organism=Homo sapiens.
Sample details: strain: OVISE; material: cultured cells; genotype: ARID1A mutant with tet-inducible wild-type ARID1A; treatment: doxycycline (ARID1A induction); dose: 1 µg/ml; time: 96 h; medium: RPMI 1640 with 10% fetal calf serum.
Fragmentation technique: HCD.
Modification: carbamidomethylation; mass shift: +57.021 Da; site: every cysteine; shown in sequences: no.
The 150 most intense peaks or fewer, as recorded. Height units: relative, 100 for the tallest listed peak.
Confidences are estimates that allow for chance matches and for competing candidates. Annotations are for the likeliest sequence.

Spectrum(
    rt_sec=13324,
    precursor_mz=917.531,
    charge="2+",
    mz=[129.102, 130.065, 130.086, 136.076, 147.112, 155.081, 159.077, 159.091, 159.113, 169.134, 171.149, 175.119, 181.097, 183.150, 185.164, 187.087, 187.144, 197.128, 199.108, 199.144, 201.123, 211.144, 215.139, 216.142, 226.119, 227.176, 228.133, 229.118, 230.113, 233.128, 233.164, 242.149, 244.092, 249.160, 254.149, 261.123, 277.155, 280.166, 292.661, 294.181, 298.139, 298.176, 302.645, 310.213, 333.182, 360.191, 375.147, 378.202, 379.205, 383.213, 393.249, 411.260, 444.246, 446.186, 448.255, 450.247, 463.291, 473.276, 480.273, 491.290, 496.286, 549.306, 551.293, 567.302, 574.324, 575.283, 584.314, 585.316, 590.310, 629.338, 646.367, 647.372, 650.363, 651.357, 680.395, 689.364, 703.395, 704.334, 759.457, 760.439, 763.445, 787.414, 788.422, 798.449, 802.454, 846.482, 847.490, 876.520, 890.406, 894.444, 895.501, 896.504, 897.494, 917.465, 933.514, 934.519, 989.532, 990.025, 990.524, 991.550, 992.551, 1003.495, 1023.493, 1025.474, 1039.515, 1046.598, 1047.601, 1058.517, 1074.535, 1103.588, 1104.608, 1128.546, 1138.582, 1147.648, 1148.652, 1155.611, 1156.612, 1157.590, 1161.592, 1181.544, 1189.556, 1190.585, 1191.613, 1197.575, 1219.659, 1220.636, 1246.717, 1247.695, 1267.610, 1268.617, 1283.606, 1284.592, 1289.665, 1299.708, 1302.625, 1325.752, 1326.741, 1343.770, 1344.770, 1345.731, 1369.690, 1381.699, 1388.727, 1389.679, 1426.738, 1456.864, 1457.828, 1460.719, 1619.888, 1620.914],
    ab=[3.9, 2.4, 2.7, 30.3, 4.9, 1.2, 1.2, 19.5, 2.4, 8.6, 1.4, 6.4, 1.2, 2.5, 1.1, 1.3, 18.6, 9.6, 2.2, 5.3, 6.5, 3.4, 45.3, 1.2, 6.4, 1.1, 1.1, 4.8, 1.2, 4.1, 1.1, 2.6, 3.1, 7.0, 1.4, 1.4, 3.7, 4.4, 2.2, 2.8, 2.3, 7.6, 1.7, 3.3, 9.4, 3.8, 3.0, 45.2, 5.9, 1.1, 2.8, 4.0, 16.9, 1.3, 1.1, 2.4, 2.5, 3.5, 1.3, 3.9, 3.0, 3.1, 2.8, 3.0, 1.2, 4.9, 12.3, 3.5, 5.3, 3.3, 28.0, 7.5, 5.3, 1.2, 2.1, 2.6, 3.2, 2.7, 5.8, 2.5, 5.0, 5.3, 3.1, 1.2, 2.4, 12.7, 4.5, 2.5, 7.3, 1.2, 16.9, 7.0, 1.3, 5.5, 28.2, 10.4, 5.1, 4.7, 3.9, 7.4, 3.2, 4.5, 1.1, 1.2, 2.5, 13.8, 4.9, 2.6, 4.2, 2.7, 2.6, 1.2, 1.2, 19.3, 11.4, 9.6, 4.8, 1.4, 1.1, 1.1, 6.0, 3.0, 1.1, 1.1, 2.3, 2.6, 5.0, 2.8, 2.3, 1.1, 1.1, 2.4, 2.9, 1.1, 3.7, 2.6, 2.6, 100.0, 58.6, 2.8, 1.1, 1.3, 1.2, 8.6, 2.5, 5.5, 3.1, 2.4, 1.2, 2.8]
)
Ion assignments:
136.076: Imm-Y
175.119: y1
183.150: internal LP-CO
187.144: a2
197.128: b2-H2O
201.123: internal VT
211.144: internal LP
215.139: b2
216.142: b2 isotope
249.160: internal LY-CO
277.155: internal LY
280.166: internal PVT-H2O
298.176: internal PVT
310.213: internal LPV
360.191: b3-H2O
378.202: b3
379.205: b3 isotope
411.260: internal LPVT
450.247: y3
463.291: a4
473.276: b4-H2O
491.290: b4
574.324: y10(2+)
629.338: y5-NH3
646.367: y5
647.372: y5 isotope
759.457: y6
846.482: y7
847.490: y7 isotope
933.514: y8
934.519: y8 isotope
1046.598: y9
1047.601: y9 isotope
1147.648: y10
1148.652: y10 isotope
1246.717: y11
1325.752: y12-H2O
1343.770: y12
1344.770: y12 isotope
1456.864: y13
Peptide call: TLYLPVTLSSIPVFQR
Posterior probability: 99%
Mods: none; Matched intensity: 59%; Taxon: Homo sapiens; Observed mass: 1833.047 Da; Stretches of unproven order: T1-L2, P12-V13, F14-Q15